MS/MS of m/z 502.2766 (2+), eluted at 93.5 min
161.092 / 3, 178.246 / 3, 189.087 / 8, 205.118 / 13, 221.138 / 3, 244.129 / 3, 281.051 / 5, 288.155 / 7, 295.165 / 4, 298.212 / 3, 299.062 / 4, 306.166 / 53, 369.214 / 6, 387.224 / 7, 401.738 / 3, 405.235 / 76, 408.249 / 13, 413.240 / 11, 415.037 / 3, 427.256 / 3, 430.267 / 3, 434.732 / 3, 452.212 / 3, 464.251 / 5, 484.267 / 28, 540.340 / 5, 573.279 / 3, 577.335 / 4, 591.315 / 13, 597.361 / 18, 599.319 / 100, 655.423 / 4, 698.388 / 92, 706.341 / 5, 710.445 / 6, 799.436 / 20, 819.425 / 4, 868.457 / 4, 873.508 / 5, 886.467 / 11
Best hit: ALLDWVTSV
Conf.: firm, 99%
Runners-up: nothing close
Formula: C47H74N10O14
Monoisotopic mass: 1002.5386 Da
Share of listed intensity explained: 76%
Backbone bonds with an ion: 7 of 8
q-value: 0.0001
From protein: Microtubule-actin cross-linking factor 1, isoforms 1/2/3/4/5 (MACF1, Q9UPN3)
Organism: Homo sapiens
Assigned peaks: int(TS-CO) at 161.092; int(TS) at 189.087; y2 at 205.118; y3-H2O at 288.155; b3 at 298.212; y3 at 306.166; y4-H2O at 387.224; y4 at 405.235; b4 at 413.240; y5 at 591.315; b5 at 599.319; b6 at 698.388; y6 at 706.341; b7 at 799.436; y7 at 819.425; b8-H2O at 868.457; b8 at 886.467
Probable co-eluting peptide: SISPIVLYL, charge 2, m/z 502.81; its peaks: y2 at 295.165; y3 at 408.249; b6 at 597.361; b7 at 710.445; b8 at 873.508

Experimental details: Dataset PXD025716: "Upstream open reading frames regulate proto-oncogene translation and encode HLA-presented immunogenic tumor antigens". The sample originates from Homo sapiens. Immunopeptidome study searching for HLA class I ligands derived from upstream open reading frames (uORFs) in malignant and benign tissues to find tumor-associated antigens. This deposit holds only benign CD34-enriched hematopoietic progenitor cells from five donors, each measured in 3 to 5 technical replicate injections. Experimental condition: material: CD34-enriched hematopoietic progenitor cells from mobilized blood; clinical group: benign (no hematological malignancy); extract: HLA class I peptides (W6/32 immunoaffinity); method: nano-LC-MS/MS, Orbitrap Fusion Lumos, CID, positive. The peptides went into the measurement without being digested by a protease. The peptide ions were fragmented by CID.